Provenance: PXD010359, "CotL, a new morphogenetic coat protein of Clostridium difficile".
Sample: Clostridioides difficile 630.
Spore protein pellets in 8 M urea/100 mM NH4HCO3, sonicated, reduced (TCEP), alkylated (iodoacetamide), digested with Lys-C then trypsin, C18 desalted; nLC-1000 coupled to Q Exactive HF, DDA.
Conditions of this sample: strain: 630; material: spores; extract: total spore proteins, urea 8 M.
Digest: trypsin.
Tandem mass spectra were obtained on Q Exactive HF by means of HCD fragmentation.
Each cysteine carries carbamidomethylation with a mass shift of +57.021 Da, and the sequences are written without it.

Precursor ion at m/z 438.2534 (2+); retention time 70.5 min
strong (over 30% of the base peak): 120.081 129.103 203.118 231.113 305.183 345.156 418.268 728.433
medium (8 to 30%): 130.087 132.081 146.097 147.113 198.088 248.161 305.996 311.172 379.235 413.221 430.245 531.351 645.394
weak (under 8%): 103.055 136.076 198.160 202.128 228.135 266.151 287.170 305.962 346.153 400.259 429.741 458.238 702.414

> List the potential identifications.
VMNLISAK
Confidence: high, 99%

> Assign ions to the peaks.
y1 (147.113) | y3 (305.183) | y4 (418.268) | y5 (531.351) | y6 (645.394) | b2 (231.113) | b3 (345.156) | b4 (458.238) | y1-H2O (129.103) | y1-NH3 (130.087) | y3-H2O (287.170) | y4-H2O (400.259) | a2 (203.118) | p-NH3++ (429.741) | internal NL (228.135)

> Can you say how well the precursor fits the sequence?
Since the calculated m/z is 438.2546, the error works out to -2.7 ppm.

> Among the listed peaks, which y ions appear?
y1, y3, y4, y5 and y6.